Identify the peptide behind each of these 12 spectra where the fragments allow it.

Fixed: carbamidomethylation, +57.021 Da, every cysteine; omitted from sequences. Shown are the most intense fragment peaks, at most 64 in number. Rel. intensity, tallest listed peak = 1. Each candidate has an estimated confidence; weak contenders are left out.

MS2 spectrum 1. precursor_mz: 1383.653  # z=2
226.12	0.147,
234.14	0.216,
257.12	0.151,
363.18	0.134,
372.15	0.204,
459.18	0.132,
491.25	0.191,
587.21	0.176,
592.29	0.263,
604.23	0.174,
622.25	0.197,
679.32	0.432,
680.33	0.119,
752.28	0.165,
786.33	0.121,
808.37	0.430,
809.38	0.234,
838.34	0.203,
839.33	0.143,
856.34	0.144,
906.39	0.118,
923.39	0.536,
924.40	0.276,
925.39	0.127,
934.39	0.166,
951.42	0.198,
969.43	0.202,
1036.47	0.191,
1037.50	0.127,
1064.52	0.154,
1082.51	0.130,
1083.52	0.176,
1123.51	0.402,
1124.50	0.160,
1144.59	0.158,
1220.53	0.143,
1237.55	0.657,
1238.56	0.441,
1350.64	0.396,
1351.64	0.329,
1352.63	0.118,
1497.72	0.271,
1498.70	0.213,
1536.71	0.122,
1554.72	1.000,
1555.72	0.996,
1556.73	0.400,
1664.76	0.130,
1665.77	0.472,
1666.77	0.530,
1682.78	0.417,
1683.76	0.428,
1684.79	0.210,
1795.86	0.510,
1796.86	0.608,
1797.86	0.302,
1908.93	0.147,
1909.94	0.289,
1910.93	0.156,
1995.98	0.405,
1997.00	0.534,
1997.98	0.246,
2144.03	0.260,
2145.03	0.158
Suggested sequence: RMQEIIT(ph)DIGIYGLLNSNIS(ph)MPK
ID confidence: moderate
Other candidates: RMQEIIT(ph)DIGIYGLLNS(ph)NISMPK - very low
Labelled peaks under the best match:
* 856.34 = y(7)
* 1083.52 = y(9)
* 1995.98 = y(17)
* 1237.55 = b(10)
* 1350.64 = b(11)
* 1997.98 = b(17)
* 226.12 = y(2)-H2O
* 752.28 = y(6)-NH3
* 838.34 = y(7)-H2O
* 1682.78 = y(15)-NH3
* 934.39 = b(7)-H2O
* 969.43 = b(8)-H3PO4
* 1082.51 = b(9)-H3PO4
* 1220.53 = b(10)-NH3
* 1665.77 = b(14)-H2O
* 1666.77 = b(14)-NH3
* 1064.52 = b(19)-H3PO4^2+
* 1238.56 = b(10) M+1
* 1351.64 = b(11) M+1
* 1997.00 = y(17) M+1

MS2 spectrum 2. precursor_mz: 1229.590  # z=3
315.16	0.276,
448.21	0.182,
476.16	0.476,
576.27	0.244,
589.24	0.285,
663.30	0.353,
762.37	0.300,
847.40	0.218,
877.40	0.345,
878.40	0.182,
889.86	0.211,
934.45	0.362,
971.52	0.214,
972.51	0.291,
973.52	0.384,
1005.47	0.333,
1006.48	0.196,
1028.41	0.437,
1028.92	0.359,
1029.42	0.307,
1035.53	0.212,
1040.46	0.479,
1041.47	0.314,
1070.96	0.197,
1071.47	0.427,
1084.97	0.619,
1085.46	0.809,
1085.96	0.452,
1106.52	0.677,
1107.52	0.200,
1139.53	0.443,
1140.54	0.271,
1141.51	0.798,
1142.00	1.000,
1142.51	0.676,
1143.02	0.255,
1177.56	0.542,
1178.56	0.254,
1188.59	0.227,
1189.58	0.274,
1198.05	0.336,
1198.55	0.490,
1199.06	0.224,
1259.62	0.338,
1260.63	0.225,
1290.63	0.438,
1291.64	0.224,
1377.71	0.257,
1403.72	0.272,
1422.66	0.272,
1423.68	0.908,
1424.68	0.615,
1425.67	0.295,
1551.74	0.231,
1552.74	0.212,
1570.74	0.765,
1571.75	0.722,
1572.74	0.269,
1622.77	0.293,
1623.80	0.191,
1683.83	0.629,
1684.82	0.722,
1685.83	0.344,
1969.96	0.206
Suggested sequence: unidentified

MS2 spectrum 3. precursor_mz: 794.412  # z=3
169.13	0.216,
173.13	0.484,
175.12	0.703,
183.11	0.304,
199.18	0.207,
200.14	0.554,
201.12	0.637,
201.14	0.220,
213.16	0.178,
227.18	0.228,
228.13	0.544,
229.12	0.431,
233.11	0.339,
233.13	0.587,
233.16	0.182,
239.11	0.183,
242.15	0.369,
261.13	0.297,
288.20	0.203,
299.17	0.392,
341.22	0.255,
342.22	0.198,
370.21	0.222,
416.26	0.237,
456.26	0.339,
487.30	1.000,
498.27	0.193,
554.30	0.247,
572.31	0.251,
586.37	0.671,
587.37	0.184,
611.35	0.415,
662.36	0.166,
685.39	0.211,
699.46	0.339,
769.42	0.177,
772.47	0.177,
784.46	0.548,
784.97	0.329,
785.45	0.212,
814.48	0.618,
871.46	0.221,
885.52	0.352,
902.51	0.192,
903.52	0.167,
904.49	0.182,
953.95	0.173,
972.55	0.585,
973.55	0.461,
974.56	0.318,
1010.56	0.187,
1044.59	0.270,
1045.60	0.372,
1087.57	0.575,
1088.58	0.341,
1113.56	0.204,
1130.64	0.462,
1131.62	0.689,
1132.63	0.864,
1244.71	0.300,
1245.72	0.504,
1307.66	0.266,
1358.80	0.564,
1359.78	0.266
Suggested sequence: unidentified

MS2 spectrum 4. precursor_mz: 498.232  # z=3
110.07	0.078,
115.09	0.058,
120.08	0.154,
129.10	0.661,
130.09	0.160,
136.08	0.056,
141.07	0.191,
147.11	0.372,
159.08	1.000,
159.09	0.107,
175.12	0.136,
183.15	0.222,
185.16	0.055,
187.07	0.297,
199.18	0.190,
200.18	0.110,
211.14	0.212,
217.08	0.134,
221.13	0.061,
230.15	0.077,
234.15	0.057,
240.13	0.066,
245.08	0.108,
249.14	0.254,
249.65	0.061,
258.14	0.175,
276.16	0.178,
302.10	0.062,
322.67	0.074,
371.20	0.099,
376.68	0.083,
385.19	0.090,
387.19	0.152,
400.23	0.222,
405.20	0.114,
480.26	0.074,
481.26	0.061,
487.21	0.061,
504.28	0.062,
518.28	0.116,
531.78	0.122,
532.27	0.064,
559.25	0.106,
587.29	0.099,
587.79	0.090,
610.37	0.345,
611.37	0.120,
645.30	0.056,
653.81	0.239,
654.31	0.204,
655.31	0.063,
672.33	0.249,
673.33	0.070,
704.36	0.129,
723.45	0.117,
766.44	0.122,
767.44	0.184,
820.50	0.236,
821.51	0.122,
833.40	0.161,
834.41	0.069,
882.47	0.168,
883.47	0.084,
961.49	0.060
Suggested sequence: WATDYSSALVT(ph)AK
ID confidence: high
Other candidates: DADETKEWIEEK - very low
Calculated monoisotopic mass: 1491.6647 Da
Labelled peaks under the best match:
* 147.11 = y(1)
* 249.65 = y(4)^2+
* 385.19 = y(7)^2+
* 653.81 = y(12)^2+
* 258.14 = b(2)
* 882.47 = b(8)
* 129.10 = y(1)-H2O
* 400.23 = y(4)-H3PO4
* 480.26 = y(4)-H2O
* 240.13 = b(2)-H2O
* 230.15 = a(2)
* 136.08 = immonium Y
* 159.08 = immonium W
* 883.47 = b(8) M+1

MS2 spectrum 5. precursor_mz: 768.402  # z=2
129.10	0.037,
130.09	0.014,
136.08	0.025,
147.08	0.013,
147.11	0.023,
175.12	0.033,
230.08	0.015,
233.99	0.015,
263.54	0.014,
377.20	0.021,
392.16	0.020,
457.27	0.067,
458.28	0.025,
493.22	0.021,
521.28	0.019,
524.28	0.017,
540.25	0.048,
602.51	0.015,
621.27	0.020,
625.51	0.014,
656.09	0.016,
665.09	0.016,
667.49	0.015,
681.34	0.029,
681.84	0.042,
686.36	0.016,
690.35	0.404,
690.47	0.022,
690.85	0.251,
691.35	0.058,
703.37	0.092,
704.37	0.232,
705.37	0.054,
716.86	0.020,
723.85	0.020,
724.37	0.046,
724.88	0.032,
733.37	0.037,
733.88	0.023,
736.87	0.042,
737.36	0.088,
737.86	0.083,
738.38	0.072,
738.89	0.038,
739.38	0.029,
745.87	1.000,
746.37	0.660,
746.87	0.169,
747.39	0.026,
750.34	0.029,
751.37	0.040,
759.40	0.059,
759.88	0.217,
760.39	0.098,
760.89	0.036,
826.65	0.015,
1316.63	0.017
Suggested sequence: no reliable match

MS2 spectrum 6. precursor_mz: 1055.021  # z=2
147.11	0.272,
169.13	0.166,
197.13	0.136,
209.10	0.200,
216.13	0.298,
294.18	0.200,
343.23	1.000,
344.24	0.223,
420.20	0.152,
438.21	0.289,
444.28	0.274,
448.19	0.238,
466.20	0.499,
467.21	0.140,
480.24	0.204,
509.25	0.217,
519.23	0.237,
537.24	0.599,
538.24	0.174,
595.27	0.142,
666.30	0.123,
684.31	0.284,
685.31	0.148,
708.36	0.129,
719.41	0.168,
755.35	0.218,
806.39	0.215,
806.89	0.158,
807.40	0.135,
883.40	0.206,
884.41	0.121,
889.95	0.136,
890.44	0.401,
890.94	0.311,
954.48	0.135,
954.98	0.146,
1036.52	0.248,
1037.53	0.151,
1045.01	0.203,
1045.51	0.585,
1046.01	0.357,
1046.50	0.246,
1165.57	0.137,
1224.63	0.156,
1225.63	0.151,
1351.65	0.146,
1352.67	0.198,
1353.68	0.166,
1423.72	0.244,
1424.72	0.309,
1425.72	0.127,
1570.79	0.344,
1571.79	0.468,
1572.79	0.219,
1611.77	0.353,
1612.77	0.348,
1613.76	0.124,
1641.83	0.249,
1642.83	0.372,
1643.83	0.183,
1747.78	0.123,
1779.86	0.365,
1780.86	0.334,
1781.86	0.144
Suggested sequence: no peptide assigned

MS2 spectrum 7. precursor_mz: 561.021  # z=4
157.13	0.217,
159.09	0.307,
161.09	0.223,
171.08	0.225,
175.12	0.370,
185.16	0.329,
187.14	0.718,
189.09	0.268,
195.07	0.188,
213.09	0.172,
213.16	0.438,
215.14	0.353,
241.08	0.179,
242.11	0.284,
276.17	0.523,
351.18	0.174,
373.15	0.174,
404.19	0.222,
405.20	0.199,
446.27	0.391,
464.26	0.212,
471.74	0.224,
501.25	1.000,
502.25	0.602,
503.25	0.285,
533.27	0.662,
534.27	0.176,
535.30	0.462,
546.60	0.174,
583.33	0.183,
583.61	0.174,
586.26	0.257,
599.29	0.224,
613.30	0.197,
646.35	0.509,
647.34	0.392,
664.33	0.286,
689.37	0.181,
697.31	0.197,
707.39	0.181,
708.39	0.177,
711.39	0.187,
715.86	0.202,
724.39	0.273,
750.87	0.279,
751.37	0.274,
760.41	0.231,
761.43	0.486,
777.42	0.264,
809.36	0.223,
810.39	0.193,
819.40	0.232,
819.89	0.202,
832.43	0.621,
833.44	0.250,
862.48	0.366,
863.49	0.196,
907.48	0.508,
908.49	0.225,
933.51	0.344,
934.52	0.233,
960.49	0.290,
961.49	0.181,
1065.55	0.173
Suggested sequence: ARGLS(ph)EDTLVLPPAS(ph)RNQR at M+1
ID confidence: very low
Other candidates: ARGLS(ph)EDT(ph)LVLPPASRNQR at M+1 - very low; ARGLSEDT(ph)LVLPPAS(ph)RNQR at M+1 - very low
Labelled peaks under the best match:
* 175.12 = y(1)
* 809.36 = b(7)
* 750.87 = b(14)^2+
* 157.13 = y(1)-H2O
* 907.48 = y(8)-H3PO4
* 711.39 = b(7)-H3PO4
* 960.49 = b(17)-H2O^2+

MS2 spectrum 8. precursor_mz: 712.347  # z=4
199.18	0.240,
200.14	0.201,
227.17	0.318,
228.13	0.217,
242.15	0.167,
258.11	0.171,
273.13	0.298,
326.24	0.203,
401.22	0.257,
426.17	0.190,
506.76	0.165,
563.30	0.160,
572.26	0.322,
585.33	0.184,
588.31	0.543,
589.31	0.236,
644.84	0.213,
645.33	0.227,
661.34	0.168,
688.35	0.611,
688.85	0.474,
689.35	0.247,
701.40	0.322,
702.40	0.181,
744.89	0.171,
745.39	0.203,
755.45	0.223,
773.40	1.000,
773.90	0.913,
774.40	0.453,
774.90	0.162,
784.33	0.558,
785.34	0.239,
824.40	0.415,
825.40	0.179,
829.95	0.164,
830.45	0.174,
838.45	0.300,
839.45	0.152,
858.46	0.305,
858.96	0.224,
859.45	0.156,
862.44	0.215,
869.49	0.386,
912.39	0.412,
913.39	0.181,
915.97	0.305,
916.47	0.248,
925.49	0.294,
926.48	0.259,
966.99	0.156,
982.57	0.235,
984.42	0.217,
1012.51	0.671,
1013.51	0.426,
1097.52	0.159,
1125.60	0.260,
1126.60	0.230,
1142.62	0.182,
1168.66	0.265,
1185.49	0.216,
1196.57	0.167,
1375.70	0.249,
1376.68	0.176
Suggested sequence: unidentified

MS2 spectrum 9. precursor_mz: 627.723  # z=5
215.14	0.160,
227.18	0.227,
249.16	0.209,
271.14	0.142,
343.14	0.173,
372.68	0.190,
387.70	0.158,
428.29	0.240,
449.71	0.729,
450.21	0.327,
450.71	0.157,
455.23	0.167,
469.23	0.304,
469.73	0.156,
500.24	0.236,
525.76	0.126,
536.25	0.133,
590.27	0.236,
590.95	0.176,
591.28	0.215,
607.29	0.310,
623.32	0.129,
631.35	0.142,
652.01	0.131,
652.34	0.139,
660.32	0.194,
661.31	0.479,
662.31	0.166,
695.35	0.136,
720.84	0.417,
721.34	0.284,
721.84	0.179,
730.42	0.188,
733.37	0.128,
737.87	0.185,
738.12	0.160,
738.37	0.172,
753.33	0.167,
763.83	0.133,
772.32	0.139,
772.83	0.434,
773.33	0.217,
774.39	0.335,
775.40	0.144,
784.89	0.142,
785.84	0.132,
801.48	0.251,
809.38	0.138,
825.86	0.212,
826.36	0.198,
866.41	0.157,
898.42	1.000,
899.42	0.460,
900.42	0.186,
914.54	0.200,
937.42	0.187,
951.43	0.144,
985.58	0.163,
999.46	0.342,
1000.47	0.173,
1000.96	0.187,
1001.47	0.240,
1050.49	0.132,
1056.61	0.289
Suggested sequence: unassigned

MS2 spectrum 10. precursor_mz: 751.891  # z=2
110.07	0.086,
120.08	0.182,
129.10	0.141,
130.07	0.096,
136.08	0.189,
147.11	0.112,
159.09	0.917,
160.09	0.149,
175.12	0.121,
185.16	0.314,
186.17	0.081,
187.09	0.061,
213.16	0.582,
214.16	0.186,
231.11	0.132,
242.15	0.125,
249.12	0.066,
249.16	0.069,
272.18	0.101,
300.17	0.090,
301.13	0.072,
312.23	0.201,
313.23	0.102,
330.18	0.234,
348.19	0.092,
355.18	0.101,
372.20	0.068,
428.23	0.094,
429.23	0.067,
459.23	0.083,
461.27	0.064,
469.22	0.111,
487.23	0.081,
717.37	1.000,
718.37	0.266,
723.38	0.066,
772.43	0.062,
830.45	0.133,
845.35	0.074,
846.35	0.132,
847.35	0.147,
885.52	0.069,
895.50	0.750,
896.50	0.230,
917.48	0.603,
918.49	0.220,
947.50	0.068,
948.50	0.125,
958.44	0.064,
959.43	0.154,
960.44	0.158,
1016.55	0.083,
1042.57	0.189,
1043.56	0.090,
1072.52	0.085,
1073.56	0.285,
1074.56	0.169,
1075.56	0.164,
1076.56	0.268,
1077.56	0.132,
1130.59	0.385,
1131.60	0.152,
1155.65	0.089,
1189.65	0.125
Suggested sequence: no reliable match

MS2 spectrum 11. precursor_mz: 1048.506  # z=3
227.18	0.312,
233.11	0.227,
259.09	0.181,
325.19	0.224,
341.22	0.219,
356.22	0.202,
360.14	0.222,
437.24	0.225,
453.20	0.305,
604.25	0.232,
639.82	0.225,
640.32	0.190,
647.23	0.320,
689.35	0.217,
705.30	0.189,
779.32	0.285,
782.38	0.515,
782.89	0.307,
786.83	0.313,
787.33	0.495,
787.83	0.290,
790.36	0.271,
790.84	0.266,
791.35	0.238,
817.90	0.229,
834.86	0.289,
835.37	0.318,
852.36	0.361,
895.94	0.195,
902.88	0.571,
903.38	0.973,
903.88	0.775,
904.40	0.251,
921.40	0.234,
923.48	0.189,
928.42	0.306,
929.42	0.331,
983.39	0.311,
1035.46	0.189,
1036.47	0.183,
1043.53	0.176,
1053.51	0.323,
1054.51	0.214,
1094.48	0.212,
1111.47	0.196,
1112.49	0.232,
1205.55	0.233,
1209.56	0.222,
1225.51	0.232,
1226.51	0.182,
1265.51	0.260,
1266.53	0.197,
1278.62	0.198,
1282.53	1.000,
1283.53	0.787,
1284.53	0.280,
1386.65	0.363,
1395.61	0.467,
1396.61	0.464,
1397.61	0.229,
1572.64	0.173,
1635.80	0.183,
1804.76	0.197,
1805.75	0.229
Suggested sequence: no reliable match

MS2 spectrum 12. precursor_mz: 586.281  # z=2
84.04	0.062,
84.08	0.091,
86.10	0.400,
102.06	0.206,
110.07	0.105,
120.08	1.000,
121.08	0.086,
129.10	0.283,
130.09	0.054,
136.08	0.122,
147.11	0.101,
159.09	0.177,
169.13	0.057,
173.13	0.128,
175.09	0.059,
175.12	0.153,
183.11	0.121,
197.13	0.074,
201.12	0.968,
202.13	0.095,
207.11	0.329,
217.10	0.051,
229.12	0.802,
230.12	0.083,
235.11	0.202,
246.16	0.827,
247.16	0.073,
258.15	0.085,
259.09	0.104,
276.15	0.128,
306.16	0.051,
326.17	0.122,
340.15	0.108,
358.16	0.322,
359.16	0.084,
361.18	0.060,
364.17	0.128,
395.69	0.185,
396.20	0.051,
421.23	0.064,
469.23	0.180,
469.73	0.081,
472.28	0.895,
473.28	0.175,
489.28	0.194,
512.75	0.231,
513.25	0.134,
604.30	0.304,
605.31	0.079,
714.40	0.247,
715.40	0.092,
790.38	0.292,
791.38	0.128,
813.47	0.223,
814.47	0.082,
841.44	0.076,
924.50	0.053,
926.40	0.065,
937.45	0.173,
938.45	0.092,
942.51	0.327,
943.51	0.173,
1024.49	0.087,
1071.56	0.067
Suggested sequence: FSFWDKDAR
ID confidence: high
Other candidates: (ac)-WY(ph)LLDIAR - very low
Calculated monoisotopic mass: 1170.5458 Da
Labelled peaks under the best match:
* 175.12 = y(1)
* 246.16 = y(2)
* 361.18 = y(3)
* 489.28 = y(4)
* 604.30 = y(5)
* 790.38 = y(6)
* 395.69 = y(6)^2+
* 937.45 = y(7)
* 469.23 = y(7)^2+
* 1024.49 = y(8)
* 512.75 = y(8)^2+
* 235.11 = b(2)
* 926.40 = b(7)
* 229.12 = y(2)-NH3
* 472.28 = y(4)-NH3
* 217.10 = b(2)-H2O
* 364.17 = b(3)-H2O
* 207.11 = a(2)
* 159.09 = immonium W
* 473.28 = y(4)-NH3 M+1
* 605.31 = y(5) M+1
* 791.38 = y(6) M+1
* 938.45 = y(7) M+1

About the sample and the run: The sample under study is from Homo sapiens. The measurements were made on Q Exactive. MS2 resolution: low (0.5 m/z tolerance).